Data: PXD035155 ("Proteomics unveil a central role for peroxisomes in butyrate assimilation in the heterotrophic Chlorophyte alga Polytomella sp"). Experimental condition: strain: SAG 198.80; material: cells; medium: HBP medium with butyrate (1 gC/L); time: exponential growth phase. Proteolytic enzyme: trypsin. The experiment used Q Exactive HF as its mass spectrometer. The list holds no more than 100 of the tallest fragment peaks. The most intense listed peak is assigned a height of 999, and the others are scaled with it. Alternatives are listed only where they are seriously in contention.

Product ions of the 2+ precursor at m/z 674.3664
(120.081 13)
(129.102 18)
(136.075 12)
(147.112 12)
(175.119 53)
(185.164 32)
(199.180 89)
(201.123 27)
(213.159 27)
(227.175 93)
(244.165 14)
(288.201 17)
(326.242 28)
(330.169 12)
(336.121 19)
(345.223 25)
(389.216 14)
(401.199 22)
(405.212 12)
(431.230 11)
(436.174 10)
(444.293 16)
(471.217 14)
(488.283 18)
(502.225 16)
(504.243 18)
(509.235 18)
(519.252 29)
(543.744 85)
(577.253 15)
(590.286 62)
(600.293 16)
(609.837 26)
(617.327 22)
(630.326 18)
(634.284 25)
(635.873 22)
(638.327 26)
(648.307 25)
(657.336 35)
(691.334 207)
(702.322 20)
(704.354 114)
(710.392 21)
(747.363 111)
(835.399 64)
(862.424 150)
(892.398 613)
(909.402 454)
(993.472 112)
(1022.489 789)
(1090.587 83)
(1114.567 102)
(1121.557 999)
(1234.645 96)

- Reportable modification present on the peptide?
  Yes, the peptide carries dioxidation on W5.

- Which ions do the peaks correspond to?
  175.119 (y1), 405.212 (y3), 519.252 (y4), 590.286 (y5), 691.334 (y6), 909.402 (y7), 1022.489 (y8), 1121.557 (y9), 1234.645 (y10), 227.175 (b2), 326.242 (b3), 502.225 (y4-NH3), 199.180 (a2), 185.164 (int(IV-CO)), 213.159 (int(IV)), 431.230 (int(VLW[Dioxidation])), 504.243 (int(LW[Dioxidation]TA))

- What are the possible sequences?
  IIVLW[Dioxidation]TANTER (0.90)

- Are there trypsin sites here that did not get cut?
  Count: 0.